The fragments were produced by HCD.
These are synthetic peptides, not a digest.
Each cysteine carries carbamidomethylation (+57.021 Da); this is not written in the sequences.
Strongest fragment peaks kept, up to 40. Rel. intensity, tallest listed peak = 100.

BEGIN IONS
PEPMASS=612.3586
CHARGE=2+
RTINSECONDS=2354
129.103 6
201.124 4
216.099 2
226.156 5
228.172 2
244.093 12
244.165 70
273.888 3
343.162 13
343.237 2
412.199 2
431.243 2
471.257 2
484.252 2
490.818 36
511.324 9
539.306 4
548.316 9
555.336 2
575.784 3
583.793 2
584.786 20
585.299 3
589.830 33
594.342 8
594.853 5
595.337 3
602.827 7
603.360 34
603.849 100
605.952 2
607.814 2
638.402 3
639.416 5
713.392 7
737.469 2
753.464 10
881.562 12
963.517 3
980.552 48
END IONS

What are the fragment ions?
244.165 y2+ | 343.237 y3+ | 511.324 y5+ | 639.416 y6+ | 753.464 y7+ | 881.562 y8+ | 490.818 y9++ | 555.336 y10++ | 244.093 b2+ | 343.162 b3+ | 471.257 b4+ | 585.299 b5+ | 713.392 b6+ | 980.552 b9+ | 539.306 b10++ | 129.103 y1-H2O+ | 226.156 y2-H2O+ | 963.517 b9-NH3+ | 216.099 a2+ | 603.360 parent-H2O++ | 603.849 parent-NH3++ | 228.172 VK internal

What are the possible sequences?
NEVKNKPAVPK
How sure: near certain
Other contenders: none

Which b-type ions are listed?
b2, b3, b4, b5, b6, b9 and b10.

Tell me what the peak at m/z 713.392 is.
The peak at m/z 713.392 is assigned to b6+, which represents the first 6 residues (NEVKNK), charge 1+.